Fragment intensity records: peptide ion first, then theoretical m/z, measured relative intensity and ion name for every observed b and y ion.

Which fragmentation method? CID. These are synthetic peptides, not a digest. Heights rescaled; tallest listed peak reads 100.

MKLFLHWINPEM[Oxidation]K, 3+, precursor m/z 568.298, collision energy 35
[
187.117,1 "b3^2"
212.099,1 "y3^2"
260.143,8 "b2"
294.148,7 "y2"
317.193,1 "b5^2"
317.647,1 "y5^2"
373.227,5 "b3"
374.189,3 "y6^2"
385.723,6 "b6^2"
423.191,2 "y3"
467.229,4 "y7^2"
478.762,8 "b7^2"
520.244,15 "y4"
520.295,15 "b4"
535.304,19 "b8^2"
535.758,19 "y8^2"
592.300,11 "y9^2"
592.326,11 "b9^2"
633.379,2 "b5"
634.286,18 "y5"
640.852,1 "b10^2"
665.834,20 "y10^2"
705.374,12 "b11^2"
722.376,100 "y11^2"
747.371,13 "y6"
770.438,8 "b6"
778.891,4 "b12^2"
786.424,21 "y12^2"
933.450,8 "y7"
956.518,1 "b7"
1069.602,1 "b8"
1070.509,2 "y8"
1183.593,1 "y9"
1183.645,1 "b9"
1280.697,1 "b10"
1409.740,1 "b11"
]

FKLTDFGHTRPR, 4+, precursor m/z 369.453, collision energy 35
[
136.589,1 "y2^2"
143.429,1 "y3^3"
175.119,1 "y1"
177.112,1 "y4^3"
195.131,1 "b3^2"
214.640,1 "y3^2"
222.798,6 "y5^3"
241.805,3 "y6^3"
265.164,4 "y4^2"
272.172,5 "y2"
276.171,8 "b2"
290.828,100 "y7^3"
303.168,15 "b5^2"
316.164,1 "b8^3"
329.170,6 "y8^3"
333.693,13 "y5^2"
362.204,46 "y6^2"
362.853,35 "y9^3"
376.703,1 "b6^2"
389.255,3 "b3"
400.548,21 "y10^3"
405.213,2 "b7^2"
434.231,1 "b11^3"
435.738,40 "y7^2"
443.246,23 "y11^3"
473.743,1 "b8^2"
490.302,3 "b4"
493.252,37 "y8^2"
524.267,1 "b9^2"
529.320,1 "y4"
543.776,12 "y9^2"
600.318,2 "y10^2"
602.317,1 "b10^2"
605.329,23 "b5"
650.844,1 "b11^2"
664.365,1 "y11^2"
666.379,1 "y5"
752.398,1 "b6"
809.419,1 "b7"
]

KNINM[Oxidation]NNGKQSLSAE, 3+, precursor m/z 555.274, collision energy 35
[
219.098,10 "y2"
235.640,1 "b4^2"
243.145,1 "b2"
306.130,9 "y3"
309.157,1 "b5^2"
356.229,2 "b3"
366.179,1 "b6^2"
410.214,1 "y8^2"
419.214,2 "y4"
423.200,7 "b7^2"
451.711,3 "b8^2"
467.235,2 "y9^2"
506.246,6 "y5"
515.759,3 "b9^2"
524.257,1 "y10^2"
579.788,3 "b10^2"
597.775,1 "y11^2"
617.308,1 "b5"
623.304,4 "b11^2"
634.304,2 "y6"
654.796,3 "y12^2"
679.846,39 "b12^2"
711.338,1 "y13^2"
723.362,44 "b13^2"
731.350,1 "b6"
758.880,100 "b14^2"
762.399,1 "y7"
768.360,1 "y14^2"
819.421,5 "y8"
845.393,1 "b7"
902.415,1 "b8"
933.464,1 "y9"
1030.510,1 "b9"
1047.506,1 "y10"
1158.568,1 "b10"
1358.685,1 "b12"
]

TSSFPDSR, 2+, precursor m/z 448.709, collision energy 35
[
175.119,6 "y1"
189.087,9 "b2"
237.619,4 "y4^2"
262.151,11 "y2"
276.119,3 "b3"
311.153,1 "y5^2"
354.669,3 "y6^2"
377.178,10 "y3"
398.185,7 "y7^2"
423.187,36 "b4"
474.231,100 "y4"
520.240,1 "b5"
621.299,9 "y5"
635.267,5 "b6"
708.331,28 "y6"
722.299,4 "b7"
795.363,1 "y7"
]

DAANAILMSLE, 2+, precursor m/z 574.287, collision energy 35
[
187.071,2 "b2"
258.108,2 "b3"
261.145,18 "y2"
348.177,10 "y3"
372.151,5 "b4"
443.188,14 "b5"
479.217,16 "y4"
556.273,100 "b6"
592.301,69 "y5"
669.357,8 "b7"
705.385,7 "y6"
776.422,2 "y7"
800.397,22 "b8"
887.429,8 "b9"
890.465,2 "y8"
961.502,1 "y9"
1000.513,12 "b10"
1032.539,1 "y10"
]

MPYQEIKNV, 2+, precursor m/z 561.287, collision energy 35
[
229.101,5 "b2"
232.129,26 "y2"
237.158,1 "y4^2"
360.224,27 "y3"
365.708,1 "y6^2"
392.164,22 "b3"
445.726,7 "b7^2"
447.240,25 "y7^2"
473.308,31 "y4"
495.766,100 "y8^2"
502.747,26 "b8^2"
520.222,12 "b4"
602.351,22 "y5"
649.265,27 "b5"
730.409,16 "y6"
762.349,63 "b6"
890.444,87 "b7"
893.473,27 "y7"
990.525,27 "y8"
1004.487,4 "b8"
]

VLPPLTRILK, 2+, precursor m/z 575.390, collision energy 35
[
213.160,1 "b2"
260.197,1 "y2"
310.213,1 "b3"
372.261,1 "y6^2"
373.281,1 "y3"
389.253,1 "b7^2"
407.265,1 "b4"
420.787,3 "y7^2"
445.795,1 "b8^2"
469.313,100 "y8^2"
502.337,1 "b9^2"
520.349,1 "b5"
525.855,2 "y9^2"
529.382,1 "y4"
621.397,1 "b6"
630.430,1 "y5"
743.514,1 "y6"
777.498,1 "b7"
840.567,3 "y7"
890.582,1 "b8"
937.619,7 "y8"
1003.666,1 "b9"
1050.703,1 "y9"
]

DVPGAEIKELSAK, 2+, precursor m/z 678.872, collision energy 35
[
215.103,1 "b2"
218.150,1 "y2"
305.182,1 "y3"
312.155,1 "b3"
338.205,1 "y6^2"
369.177,1 "b4"
394.747,1 "y7^2"
405.721,1 "b8^2"
418.266,1 "y4"
440.214,1 "b5"
459.269,1 "y8^2"
470.243,1 "b9^2"
494.787,1 "y9^2"
523.298,1 "y10^2"
547.309,1 "y5"
569.257,1 "b6"
570.301,1 "b11^2"
571.824,100 "y11^2"
605.819,1 "b12^2"
621.359,10 "y12^2"
675.404,1 "y6"
682.341,1 "b7"
788.488,2 "y7"
810.436,1 "b8"
917.530,2 "y8"
939.478,1 "b9"
988.567,1 "y9"
1045.589,1 "y10"
1052.562,1 "b10"
1139.594,1 "b11"
1142.642,4 "y11"
1210.631,1 "b12"
]

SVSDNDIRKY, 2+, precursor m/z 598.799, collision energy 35
[
182.081,6 "y1"
187.108,7 "b2"
274.140,2 "b3"
310.176,4 "y2"
389.167,5 "b4"
404.719,17 "y6^2"
444.215,1 "b8^2"
462.233,6 "y7^2"
466.277,10 "y3"
503.210,1 "b5"
505.749,100 "y8^2"
508.262,57 "b9^2"
555.283,6 "y9^2"
579.361,20 "y4"
618.237,3 "b6"
694.388,7 "y5"
731.321,1 "b7"
808.431,20 "y6"
887.422,7 "b8"
923.458,6 "y7"
1010.490,33 "y8"
1015.517,7 "b9"
1109.559,1 "y9"
]

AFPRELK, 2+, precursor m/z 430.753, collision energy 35
[
147.113,6 "y1"
219.113,14 "b2"
236.637,1 "b4^2"
260.197,48 "y2"
273.174,1 "y4^2"
301.158,1 "b5^2"
316.166,1 "b3"
321.700,78 "y5^2"
357.700,1 "b6^2"
389.239,1 "y3"
395.235,9 "y6^2"
472.267,1 "b4"
545.341,2 "y4"
601.309,78 "b5"
642.393,100 "y5"
714.393,18 "b6"
789.462,1 "y6"
]

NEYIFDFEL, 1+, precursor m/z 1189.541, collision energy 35
[
407.156,14 "b3"
408.213,1 "y3"
520.240,13 "b4"
523.240,2 "y4"
667.309,14 "b5"
670.308,15 "y5"
782.336,22 "b6"
783.392,9 "y6"
929.404,53 "b7"
946.456,9 "y7"
1058.447,100 "b8"
1075.498,2 "y8"
]